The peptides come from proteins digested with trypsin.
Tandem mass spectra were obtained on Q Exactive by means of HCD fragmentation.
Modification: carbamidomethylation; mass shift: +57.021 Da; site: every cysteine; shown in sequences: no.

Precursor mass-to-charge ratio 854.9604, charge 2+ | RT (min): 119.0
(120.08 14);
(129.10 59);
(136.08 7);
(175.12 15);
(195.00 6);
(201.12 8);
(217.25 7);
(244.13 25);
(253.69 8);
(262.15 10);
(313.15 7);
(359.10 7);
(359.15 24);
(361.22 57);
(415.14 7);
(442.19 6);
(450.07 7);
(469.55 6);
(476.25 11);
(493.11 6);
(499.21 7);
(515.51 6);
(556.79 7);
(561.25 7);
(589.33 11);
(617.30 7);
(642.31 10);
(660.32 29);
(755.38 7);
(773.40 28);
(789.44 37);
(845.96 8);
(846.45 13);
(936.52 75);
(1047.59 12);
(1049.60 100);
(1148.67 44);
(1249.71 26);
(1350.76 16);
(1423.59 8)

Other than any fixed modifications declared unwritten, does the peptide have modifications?
No, there is none to report.

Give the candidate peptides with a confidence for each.
1. KDDTTVIFSLLDVSR	99%

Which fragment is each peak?
1049.60 y9, 936.52 y8, 361.22 y3, 1148.67 y10, 789.44 y7, 660.32 b6, 773.40 b7, 1249.71 y11, 244.13 b2, 359.15 b3, 1350.76 y12, 175.12 y1, 120.08 imm F, 846.45 precursor-NH3++, 476.25 y4, 589.33 y5, 642.31 b6-H2O, 262.15 y2, 201.12 internal TV, 561.25 b5

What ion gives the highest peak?
The ion y9 gives the peak at m/z 1049.60; it corresponds to the last 9 residues (IFSLLDVSR), charge 1+.

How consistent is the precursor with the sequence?
The calculated m/z is 854.9594, so the error is +1.1 ppm.

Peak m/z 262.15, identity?
You are looking at y2 at m/z 262.15, which corresponds to the last 2 residues (SR), charge 1+.

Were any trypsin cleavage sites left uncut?
Cleavage did not occur after K1; the total is 1.